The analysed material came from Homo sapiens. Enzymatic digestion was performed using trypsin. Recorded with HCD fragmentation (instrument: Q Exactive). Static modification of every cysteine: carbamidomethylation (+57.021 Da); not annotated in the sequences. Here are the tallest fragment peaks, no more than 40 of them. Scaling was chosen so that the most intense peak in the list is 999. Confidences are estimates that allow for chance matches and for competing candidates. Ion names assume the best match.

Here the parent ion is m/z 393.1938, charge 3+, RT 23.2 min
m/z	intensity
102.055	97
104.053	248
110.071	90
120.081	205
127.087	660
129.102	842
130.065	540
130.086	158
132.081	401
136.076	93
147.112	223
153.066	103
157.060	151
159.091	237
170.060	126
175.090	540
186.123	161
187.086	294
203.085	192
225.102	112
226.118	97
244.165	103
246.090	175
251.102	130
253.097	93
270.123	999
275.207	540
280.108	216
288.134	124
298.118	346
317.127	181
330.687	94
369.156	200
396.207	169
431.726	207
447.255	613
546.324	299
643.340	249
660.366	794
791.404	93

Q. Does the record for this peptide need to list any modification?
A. No, there is none to report.

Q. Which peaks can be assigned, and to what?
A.
147.112 → y1 +K
275.207 → y2 +K
447.255 → y4 +GD
546.324 → y5 +V
660.366 → y6 +N
330.687 → y6^2
791.404 → y7 +M
396.207 → y7^2
431.726 → y8^2 +A
129.102 → y1-18
130.086 → y1-17
643.340 → y6-17
298.118 → b2-18
369.156 → b3-18
102.055 → a1
288.134 → a2
175.090 → int(AM-28)
203.085 → int(AM)
246.090 → int(MN)
317.127 → int(AMN)
104.053 → immonium M
159.091 → immonium W

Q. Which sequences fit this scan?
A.
#1 EWAMNVGDKK (very high, 99%)

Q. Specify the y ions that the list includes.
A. y1, y2, y4, y5, y6, y7 and y8.

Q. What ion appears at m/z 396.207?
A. For m/z 396.207, the assignment is y7^2: the last 7 residues (MNVGDKK), charge 2+.